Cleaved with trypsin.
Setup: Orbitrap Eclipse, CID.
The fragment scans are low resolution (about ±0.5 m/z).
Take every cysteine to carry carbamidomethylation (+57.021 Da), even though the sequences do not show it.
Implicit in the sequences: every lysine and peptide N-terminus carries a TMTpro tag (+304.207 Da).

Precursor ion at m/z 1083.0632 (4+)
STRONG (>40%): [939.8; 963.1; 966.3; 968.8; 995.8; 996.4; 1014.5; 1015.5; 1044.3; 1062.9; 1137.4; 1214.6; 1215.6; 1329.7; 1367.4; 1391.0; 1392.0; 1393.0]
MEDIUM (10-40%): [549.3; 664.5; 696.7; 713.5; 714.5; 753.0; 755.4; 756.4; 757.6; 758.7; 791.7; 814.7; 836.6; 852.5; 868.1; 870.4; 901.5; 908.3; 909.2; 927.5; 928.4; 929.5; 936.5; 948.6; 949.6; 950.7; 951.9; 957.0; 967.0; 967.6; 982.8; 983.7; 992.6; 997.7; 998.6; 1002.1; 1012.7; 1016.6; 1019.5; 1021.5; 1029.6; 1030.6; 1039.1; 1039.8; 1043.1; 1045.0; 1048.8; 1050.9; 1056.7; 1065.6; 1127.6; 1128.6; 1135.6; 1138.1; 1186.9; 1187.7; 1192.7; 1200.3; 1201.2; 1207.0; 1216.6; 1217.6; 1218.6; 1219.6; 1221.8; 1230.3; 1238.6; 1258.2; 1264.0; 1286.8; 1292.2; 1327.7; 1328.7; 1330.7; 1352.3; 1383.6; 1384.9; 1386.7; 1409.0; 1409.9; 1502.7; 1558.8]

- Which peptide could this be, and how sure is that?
  HVGDLGNVTADKDGVADVSIEDSVISLSGDHCIIGR - confident, 99%

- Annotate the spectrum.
  m/z 664.5: y12^2
m/z 713.5: b4
m/z 714.5: b4 13C
m/z 755.4: y6
m/z 757.6: y14^2
m/z 870.4: y7
m/z 927.5: y8
m/z 939.8: b22^3
m/z 966.3: b13^2
m/z 968.8: b23^3
m/z 997.7: b7
m/z 998.6: b7 13C
m/z 1014.5: y9
m/z 1015.5: y9 13C
m/z 1021.5: y26^3
m/z 1044.3: b15^2
m/z 1045.0: y27^3
m/z 1127.6: y10
m/z 1137.4: b17^2
m/z 1186.9: b18^2
m/z 1200.3: y23^2
m/z 1214.6: y11
m/z 1215.6: y11 13C
m/z 1230.3: b19^2
m/z 1286.8: b20^2
m/z 1327.7: y12
m/z 1328.7: y12 13C
m/z 1383.6: b11
m/z 1409.0: b22^2

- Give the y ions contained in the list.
  y6, y7, y8, y9, y10, y11, y12, y14, y23, y26 and y27.

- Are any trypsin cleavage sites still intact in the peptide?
  1 (after K12).

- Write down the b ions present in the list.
  b4, b7, b11, b13, b15, b17, b18, b19, b20, b22 and b23.